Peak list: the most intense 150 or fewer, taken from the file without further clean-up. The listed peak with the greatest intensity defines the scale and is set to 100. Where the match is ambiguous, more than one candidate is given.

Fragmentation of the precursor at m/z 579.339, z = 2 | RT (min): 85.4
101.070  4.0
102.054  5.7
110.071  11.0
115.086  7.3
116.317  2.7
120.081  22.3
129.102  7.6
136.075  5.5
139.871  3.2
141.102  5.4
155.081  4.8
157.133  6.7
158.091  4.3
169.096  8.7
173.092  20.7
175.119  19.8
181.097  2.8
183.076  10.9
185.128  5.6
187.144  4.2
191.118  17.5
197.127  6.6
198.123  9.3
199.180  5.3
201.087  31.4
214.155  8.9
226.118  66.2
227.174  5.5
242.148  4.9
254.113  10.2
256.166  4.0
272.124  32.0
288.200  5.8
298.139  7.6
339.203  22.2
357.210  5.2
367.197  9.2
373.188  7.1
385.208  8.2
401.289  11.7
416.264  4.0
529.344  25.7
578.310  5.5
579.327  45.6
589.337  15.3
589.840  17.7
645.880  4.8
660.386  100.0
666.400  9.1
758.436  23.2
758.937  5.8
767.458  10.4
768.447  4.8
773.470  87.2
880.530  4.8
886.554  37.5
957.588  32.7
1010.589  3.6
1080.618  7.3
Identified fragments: 175.119 [y1 +R]; 288.200 [y2 +L]; 401.289 [y3 +L]; 529.344 [y4 +Q]; 660.386 [y5 +M]; 773.470 [y6 +I]; 886.554 [y7 +L]; 957.588 [y8 +A]; 201.087 [b2 +EA]; 272.124 [b3 +A]; 385.208 [b4 +L]; 158.091 [y1-NH3]; 183.076 [b2-H2O]; 254.113 [b3-H2O]; 367.197 [b4-H2O]; 102.054 [a1]; 173.092 [a2]; 357.210 [a4]; 157.133 [int(AL-CO)]; 185.128 [int(AL)]; 199.180 [int(LI-CO)]; 214.155 [int(QL-CO)]; 227.174 [int(LI)]; 242.148 [int(QL)]; 256.166 [int(AAL)]; 373.188 [int(IMQ)]; 101.070 [Imm-Q]
Candidates, best first:
#1 EAALIMQLLR [99%]
PTMs: none
Monoisotopic mass: 1156.6638 Da
Intensity explained: 58%
Bond coverage: 8 of 9
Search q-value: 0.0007

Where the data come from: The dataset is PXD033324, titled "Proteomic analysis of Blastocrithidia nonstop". Recorded for this sample: organism: Blastocrithidia nonstop; strain: p57; material: cells; extract: tryptic peptides (FASP). Protein digestion was performed with trypsin. Setup: LTQ Orbitrap Elite, HCD.